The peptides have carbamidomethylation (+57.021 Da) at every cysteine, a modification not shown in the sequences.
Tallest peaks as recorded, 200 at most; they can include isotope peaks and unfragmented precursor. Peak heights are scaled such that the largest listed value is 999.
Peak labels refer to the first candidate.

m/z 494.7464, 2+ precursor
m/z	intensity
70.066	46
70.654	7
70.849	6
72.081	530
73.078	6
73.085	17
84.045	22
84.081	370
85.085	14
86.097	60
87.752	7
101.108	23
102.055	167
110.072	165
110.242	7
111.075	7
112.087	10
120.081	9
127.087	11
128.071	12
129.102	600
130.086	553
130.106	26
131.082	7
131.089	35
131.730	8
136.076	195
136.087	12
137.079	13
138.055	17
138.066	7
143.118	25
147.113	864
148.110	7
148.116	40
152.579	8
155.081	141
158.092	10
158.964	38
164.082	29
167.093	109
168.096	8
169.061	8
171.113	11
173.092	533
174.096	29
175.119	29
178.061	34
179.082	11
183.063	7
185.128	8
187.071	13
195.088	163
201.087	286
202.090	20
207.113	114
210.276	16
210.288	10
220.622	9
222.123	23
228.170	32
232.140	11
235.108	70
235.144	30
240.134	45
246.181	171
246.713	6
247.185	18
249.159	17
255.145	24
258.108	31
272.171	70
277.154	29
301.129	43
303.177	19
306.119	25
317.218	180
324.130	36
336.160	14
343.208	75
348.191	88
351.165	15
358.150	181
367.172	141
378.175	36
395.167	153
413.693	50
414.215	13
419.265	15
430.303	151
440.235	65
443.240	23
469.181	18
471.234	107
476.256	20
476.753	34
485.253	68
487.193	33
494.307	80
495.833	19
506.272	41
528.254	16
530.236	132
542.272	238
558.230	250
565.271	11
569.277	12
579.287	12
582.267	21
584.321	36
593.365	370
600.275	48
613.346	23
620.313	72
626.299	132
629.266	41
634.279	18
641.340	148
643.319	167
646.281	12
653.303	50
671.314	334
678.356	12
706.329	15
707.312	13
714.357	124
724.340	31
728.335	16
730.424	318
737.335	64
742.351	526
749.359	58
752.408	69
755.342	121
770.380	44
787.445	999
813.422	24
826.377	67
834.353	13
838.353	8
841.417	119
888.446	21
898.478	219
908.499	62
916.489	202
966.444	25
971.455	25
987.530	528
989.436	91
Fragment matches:
175.12  y1
272.17  y2
343.21  y3
506.27  y4
620.31  y5
749.36  y6
240.13  b2
646.28  b5
158.09  y1-NH3
255.15  y2-NH3
222.12  b2-H2O
351.17  b3-H2O
84.05  a1
70.07  immonium P
84.08  immonium K-NH3
101.11  immonium K
102.06  immonium E
112.09  immonium R-NH3
136.08  immonium Y
85.09  immonium K-NH3 13C
137.08  immonium Y 13C
Interpretation: [Gln->pyro-Glu]-QKENYAPR
Confidence in the match: 90%
Could also be: none in contention
Modifications: cyclisation to pyroglutamate on the N-terminus | Calculated mass: 987.4774 Da | Error: +0.9 ppm | Matched intensity: 10% | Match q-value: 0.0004 | Protein match: Copper-containing nitrite reductase (aniA, A0A060HSA2) | Protein's organism: Nitrososphaera viennensis | Residues whose order the peaks leave open: Q1-K2

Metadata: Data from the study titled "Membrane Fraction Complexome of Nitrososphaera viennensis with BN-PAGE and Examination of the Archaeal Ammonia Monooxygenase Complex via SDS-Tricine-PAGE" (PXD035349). This sample is of Nitrososphaera viennensis EN76 origin. Recorded for this sample: strain: EN76; material: membrane fraction; medium: freshwater medium with ammonium chloride and pyruvate; setting: continuous bioreactor culture; extract: n-dodecyl-beta-D-maltoside solubilised membrane proteins, gel bands. Proteolysis was carried out with trypsin. These spectra were measured on Q Exactive HF. The software merged each recognised isotope cluster into one peak at charge 1.